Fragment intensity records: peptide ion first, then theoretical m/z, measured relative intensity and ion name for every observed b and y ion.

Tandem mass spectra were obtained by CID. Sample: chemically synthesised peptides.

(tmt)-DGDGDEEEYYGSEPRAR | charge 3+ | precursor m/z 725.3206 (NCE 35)
246.156 30 y2
250.159 410 y4(2+)
345.197 90 b1
358.196 20 y6(2+)
386.707 60 y7(2+)
402.219 30 b2
468.238 70 y8(2+)
499.310 210 y4
517.246 529 b3
549.770 410 y9(2+)
574.267 40 b4
614.291 240 y10(2+)
628.353 30 y5
678.813 130 y11(2+)
689.294 759 b5
715.385 40 y6
743.334 999 y12(2+)
772.406 140 y7
800.847 10 y13(2+)
818.337 230 b6
829.358 500 y14(2+)
886.872 30 y15(2+)
915.382 170 y16(2+)
935.469 80 y8
947.379 250 b7
964.903 90 b15(2+)
1000.421 240 b16(2+)
1076.422 440 b8
1098.533 30 y9
1239.485 160 b9
1402.548 20 b10
1459.570 10 b11
1546.602 10 b12
1657.709 30 y14
1675.645 180 b13

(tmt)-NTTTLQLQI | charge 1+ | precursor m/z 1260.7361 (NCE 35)
445.261 40 b2
546.308 90 b3
647.356 220 b4
760.440 370 b5
888.499 999 b6
1001.583 849 b7
1129.641 859 b8

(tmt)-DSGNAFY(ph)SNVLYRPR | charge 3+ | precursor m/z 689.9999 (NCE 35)
214.640 40 y3(2+)
272.172 360 y2
296.172 280 y4(2+)
345.197 170 b1
352.714 969 y5(2+)
402.248 210 y6(2+)
428.273 160 y3
432.229 50 b2
459.269 210 y7(2+)
489.251 50 b3
502.785 300 y8(2+)
591.336 210 y4
603.294 290 b4
624.300 90 y9(2+)
674.331 629 b5
697.834 30 y10(2+)
704.420 230 y5
733.353 90 y11(2+)
790.375 60 y12(2+)
803.489 90 y6
818.885 70 y13(2+)
821.399 450 b6
862.401 420 y14(2+)
898.914 999 b13(2+)
917.532 100 y7
947.440 190 b14(2+)
1004.564 40 y8
1064.429 190 b7
1151.461 50 b8
1247.593 100 y9
1265.504 130 b9
1364.572 210 b10
1394.662 10 y10
1477.656 80 b11
1640.719 30 b12

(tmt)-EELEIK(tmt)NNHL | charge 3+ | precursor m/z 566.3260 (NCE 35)
269.161 70 y2
359.213 10 b1
383.204 20 y3
427.756 40 y5(2+)
484.298 110 y6(2+)
488.255 50 b2
497.247 30 y4
548.819 20 y7(2+)
600.866 180 b6(2+)
601.339 160 b3
605.361 40 y8(2+)
657.887 240 b7(2+)
714.909 999 b8(2+)
730.382 130 b4
783.438 80 b9(2+)
843.466 20 b5
854.505 10 y5

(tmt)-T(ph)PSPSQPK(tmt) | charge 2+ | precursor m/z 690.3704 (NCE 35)
376.276 70 y1
393.240 10 y5(2+)
411.184 480 b1
473.328 240 y2
485.282 30 y7(2+)
508.237 20 b2
595.269 50 b3
601.387 30 y3
785.472 260 y5
872.504 10 y6
907.412 50 b6
969.557 999 y7

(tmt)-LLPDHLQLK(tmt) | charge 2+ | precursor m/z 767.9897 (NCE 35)
343.254 390 b1
376.276 220 y1
434.284 40 y5(2+)
456.338 609 b2
489.360 130 y2
491.798 20 y6(2+)
523.813 40 b7(2+)
540.324 60 y7(2+)
580.355 20 b8(2+)
596.866 130 y8(2+)
617.418 220 y3
668.418 769 b4
730.502 140 y4
805.477 110 b5
867.561 749 y5
918.561 100 b6
982.588 30 y6
1046.620 90 b7
1079.641 999 y7
1159.704 110 b8
1192.725 180 y8

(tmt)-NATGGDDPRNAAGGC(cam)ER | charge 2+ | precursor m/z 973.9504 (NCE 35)
415.250 10 b2
544.257 10 y10(2+)
601.770 10 y11(2+)
649.272 20 y6
649.818 10 b11(2+)
720.309 10 y7
742.358 10 b14(2+)
745.368 190 b6
766.829 20 y15(2+)
802.348 20 y16(2+)
822.373 10 b15(2+)
860.395 999 b7
957.448 20 b8
1087.506 799 y10
1202.533 90 y11
1772.782 30 b16

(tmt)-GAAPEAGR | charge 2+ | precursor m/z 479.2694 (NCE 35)
175.119 150 y1
216.614 10 y4(2+)
265.140 20 y5(2+)
287.192 70 b1
303.178 879 y3
336.177 40 y7(2+)
358.229 130 b2
429.266 380 b3
432.220 70 y4
526.319 20 b4
529.273 130 y5
600.310 120 y6
655.361 999 b5
671.347 70 y7
726.398 200 b6
783.420 190 b7

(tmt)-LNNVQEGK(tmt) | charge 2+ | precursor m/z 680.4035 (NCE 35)
343.254 153 b1
345.703 71 y4(2+)
376.276 255 y1
395.237 20 y5(2+)
433.297 540 y2
452.258 41 y6(2+)
457.297 133 b2
509.280 20 y7(2+)
562.340 245 y3
571.340 255 b3
670.409 999 b4
690.398 255 y4
789.467 173 y5
798.467 143 b5
903.510 133 y6
927.510 489 b6
984.531 122 b7
1017.553 428 y7

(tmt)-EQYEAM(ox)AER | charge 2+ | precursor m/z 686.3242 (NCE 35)
304.162 20 y2
359.213 320 b1
375.199 70 y3
487.271 220 b2
522.234 40 y4
593.271 500 y5
650.335 120 b3
722.314 60 y6
779.377 999 b4
850.414 340 b5
885.377 140 y7
997.450 230 b6
1013.436 240 y8
1068.487 140 b7
1197.530 529 b8

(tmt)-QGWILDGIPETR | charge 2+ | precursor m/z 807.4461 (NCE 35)
276.167 120 y2
358.229 60 b1
415.250 40 b2
502.262 110 y4
600.325 10 y10(2+)
601.330 120 b3
615.346 10 y5
672.367 999 y6
714.414 130 b4
787.394 70 y7
827.498 70 b5
900.479 90 y8
942.525 919 b6
999.546 100 b7
1013.563 90 y9
1112.630 250 b8
1199.642 20 y10
1256.663 120 y11
1338.725 120 b10
1439.773 20 b11

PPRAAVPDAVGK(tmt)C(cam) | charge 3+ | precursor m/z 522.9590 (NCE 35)
179.048 110 y1
268.657 20 y2(2+)
296.682 100 b6(2+)
345.208 30 b7(2+)
346.702 260 y4(2+)
382.220 80 y5(2+)
402.722 250 b8(2+)
438.240 679 b9(2+)
439.734 270 y6(2+)
487.775 999 b10(2+)
493.288 60 b5
516.285 90 b11(2+)
536.306 100 y2
537.794 80 y8(2+)
592.357 220 b6
593.328 989 y3
608.831 10 y10(2+)
686.882 30 y11(2+)
692.396 100 y4
694.914 150 b12(2+)
763.433 60 y5
804.436 40 b8
875.473 120 b9
878.460 40 y6
974.542 40 b10
975.513 60 y7